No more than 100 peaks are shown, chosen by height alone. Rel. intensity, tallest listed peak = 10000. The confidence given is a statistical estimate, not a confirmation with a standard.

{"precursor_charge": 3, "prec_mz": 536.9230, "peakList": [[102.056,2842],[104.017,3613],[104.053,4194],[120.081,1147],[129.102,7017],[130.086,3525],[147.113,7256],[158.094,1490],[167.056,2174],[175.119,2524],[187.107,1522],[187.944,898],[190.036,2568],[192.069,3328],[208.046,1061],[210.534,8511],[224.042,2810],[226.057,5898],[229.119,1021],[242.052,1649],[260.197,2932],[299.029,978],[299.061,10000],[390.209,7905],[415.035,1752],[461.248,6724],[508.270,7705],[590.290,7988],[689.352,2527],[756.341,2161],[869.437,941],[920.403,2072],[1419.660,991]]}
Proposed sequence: TKEDVDTMVEAGASR (fairly confident, 90%)
Modified residues: none
Chemical formula: C64H109N19O27S
Theoretical neutral mass: 1607.7461 Da
Cleavages seen: 5 of 14
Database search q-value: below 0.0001
Taxon: Bacillus subtilis
Observed mass: 1607.747 Da
Order taken from the database: T1-M8, G12-S14
Ion assignments: 102.06 imm(E), 104.05 imm(M), 158.09 y1-NH3, 175.12 y1, 390.21 y4, 461.25 y5, 590.29 y6, 689.35 y7, 920.40 b8

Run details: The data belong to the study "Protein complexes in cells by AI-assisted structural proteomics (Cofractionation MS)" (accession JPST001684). Material from Bacillus subtilis subsp. subtilis str. 168 was analysed. Sample details: strain: 168. The enzyme used for digestion was trypsin. Run on Q Exactive.